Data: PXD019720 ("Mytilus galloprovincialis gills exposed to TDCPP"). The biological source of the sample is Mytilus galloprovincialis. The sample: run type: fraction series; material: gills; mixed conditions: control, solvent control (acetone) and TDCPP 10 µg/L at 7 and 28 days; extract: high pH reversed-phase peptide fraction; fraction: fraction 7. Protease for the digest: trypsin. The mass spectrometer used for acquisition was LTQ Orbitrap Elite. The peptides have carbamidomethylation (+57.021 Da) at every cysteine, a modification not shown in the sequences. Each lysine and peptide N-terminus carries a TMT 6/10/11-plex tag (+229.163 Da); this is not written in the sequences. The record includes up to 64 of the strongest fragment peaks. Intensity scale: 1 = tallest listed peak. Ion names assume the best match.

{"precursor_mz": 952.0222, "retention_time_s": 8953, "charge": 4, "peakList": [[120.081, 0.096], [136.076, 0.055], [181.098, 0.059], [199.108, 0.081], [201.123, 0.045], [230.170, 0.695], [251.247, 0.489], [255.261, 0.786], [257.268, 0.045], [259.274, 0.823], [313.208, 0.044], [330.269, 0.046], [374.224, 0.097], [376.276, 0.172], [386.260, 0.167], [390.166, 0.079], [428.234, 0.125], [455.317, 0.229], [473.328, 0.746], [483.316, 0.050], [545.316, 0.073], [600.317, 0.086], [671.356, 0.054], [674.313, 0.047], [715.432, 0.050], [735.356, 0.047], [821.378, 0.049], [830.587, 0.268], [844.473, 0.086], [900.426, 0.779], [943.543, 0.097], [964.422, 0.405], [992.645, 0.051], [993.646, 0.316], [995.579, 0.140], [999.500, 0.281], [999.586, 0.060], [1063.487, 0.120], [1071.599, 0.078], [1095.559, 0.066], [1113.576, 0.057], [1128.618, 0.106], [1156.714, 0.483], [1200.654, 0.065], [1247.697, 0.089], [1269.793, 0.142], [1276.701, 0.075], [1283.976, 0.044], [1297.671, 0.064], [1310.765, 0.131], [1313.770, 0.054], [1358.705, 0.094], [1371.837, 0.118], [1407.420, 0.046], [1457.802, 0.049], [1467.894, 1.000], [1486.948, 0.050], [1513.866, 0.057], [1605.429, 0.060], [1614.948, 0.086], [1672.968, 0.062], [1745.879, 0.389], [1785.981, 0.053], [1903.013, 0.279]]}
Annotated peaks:
Imm-F 120.081
Imm-Y 136.076
whole tag 230.170
y1 376.276
PYE internal 390.166
b2-CH4SO 428.234
y2-H2O 455.317
y2 473.328
b4-CH4SO 600.317
b5-CH4SO 671.356
PYEVQG internal 674.313
PKPY internal 715.432
b5 735.356
y3 830.587
PKPYE internal 844.473
b7-CH4SO 900.426
PKPYEV internal 943.543
b7 964.422
y4 993.646
PTIYYK internal 995.579
b8 1063.487
y5 1156.714
y6 1269.793
y8 1467.894
y9 1614.948
Sequence: M(+15.99)DATANDVPKPYEVQGFPTIYYKPK
P(correct): 0.90
PTMs: oxidation on M1
Calculated mass: 3804.0620 Da
Source protein: Protein disulfide-isomerase (MGAL_10B041861, A0A8B6G1S8)
Organism: Mytilus galloprovincialis
Observed mass: 3804.060 Da
Residues the ladder does not order: M1-A5, N6-D7, P9-G16, P18-T19